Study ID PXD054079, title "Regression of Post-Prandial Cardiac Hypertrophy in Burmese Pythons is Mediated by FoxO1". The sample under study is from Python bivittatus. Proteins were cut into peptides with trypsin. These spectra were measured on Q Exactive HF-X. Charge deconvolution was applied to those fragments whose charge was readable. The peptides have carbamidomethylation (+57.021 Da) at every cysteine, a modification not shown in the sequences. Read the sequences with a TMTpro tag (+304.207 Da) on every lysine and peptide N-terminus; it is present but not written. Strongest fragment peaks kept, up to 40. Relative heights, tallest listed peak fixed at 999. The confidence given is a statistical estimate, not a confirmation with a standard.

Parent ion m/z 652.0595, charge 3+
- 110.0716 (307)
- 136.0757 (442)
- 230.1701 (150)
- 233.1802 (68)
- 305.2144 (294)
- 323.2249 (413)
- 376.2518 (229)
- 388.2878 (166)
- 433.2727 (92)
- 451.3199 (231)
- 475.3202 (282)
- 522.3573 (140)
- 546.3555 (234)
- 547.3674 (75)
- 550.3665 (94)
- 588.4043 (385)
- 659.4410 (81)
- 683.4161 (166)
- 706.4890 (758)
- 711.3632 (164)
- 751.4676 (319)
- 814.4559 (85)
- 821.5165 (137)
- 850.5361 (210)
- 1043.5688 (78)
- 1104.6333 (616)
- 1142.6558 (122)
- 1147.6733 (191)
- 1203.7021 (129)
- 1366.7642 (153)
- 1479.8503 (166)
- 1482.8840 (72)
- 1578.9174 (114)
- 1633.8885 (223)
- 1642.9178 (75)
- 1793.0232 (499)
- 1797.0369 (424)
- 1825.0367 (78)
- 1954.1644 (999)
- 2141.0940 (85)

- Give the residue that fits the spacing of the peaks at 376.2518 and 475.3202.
  The step is 99.0684; valine (V) has residue mass 99.0684 and matches it.

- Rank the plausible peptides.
  AVLYVPADDVRK - 0.99

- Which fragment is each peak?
  y1+ 451.3199; y3+ 706.4890; y4+ 821.5165; y7+ 1104.6333; y8+ 1203.7021; y9+ 1366.7642; y10+ 1479.8503; y11+ 1578.9174; b1+ 376.2518; b2+ 475.3202; b3+ 588.4043; b4+ 751.4676; b5+ 850.5361; prec+ 1954.1644; imm(Y) 136.0757; tag ion 305.2144

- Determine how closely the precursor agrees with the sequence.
  Theoretical m/z 652.0588; mass error +1.1 ppm.